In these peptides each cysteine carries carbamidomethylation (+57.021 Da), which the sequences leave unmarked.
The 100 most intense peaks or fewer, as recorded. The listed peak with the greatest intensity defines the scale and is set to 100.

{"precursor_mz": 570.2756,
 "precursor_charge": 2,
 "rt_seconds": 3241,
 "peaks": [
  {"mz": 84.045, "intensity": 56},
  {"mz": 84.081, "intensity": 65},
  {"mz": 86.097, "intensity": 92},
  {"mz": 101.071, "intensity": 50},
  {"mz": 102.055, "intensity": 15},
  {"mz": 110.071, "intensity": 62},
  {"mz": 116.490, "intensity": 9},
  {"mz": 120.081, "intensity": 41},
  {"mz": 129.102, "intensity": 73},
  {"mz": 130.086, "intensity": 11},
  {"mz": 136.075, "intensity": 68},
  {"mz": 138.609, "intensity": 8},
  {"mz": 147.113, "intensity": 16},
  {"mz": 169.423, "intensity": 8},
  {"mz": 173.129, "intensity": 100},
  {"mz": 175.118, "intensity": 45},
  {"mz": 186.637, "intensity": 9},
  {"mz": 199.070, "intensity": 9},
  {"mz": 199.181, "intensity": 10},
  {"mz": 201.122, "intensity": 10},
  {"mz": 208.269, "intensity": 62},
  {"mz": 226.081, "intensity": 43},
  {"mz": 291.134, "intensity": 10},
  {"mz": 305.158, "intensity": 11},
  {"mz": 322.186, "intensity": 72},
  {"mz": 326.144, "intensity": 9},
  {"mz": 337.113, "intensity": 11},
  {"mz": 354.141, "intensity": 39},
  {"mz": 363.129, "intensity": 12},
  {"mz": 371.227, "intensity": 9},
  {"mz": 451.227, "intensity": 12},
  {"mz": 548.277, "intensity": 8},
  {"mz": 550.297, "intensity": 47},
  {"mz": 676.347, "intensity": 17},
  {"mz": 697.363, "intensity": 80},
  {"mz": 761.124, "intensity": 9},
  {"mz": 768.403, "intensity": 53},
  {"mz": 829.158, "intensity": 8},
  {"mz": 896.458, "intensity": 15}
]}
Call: ENQAFVEFR
Conf.: 0.99
PTMs: none | Monoisotopic mass: 1138.5407 Da | Explained intensity: 45% | Bonds covered: 7 of 8 | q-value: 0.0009 | Protein match: NIPSNAP domain-containing protein (NIPSNAP2, A0ABI7XNY6) | Location: 146-154 | Protein's organism: Felis catus | Stretches of unproven order: E1-N2
Labelled peaks:
84.045 Imm-E-H2O
101.071 Imm-Q
102.055 a1
120.081 Imm-F
175.118 y1
226.081 b2-H2O
305.158 y2-NH3
322.186 y2
354.141 b3-H2O
451.227 y3
550.297 y4
697.363 y5
768.403 y6
896.458 y7

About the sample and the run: The sample comes from Felis catus. Sample conditions: material: brain tissue; health: healthy. enzyme=trypsin. Spectra from Q Exactive HF, fragmentation method HCD.